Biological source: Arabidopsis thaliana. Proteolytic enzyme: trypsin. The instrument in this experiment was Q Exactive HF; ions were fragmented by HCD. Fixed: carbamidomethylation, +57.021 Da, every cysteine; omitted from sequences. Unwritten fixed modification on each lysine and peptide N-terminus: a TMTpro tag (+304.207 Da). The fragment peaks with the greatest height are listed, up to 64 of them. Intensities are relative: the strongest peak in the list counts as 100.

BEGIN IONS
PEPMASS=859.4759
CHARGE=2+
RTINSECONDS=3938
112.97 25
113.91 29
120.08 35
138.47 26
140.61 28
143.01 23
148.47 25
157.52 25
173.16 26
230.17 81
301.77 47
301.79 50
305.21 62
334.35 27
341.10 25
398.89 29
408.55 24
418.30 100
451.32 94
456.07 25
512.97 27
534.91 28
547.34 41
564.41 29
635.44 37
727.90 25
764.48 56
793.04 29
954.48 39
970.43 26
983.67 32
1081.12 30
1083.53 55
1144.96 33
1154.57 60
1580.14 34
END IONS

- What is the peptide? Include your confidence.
  IEEYDEALK
Est. probability: 0.99

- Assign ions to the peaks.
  {"b1": 418.30, "y1": 451.32, "tag ion": 305.21, "b7": 1154.57, "y4": 764.48, "b6": 1083.53, "b2": 547.34, "b5": 954.48, "y3": 635.44, "y2": 564.41}

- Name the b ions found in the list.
  b1, b2, b5, b6 and b7.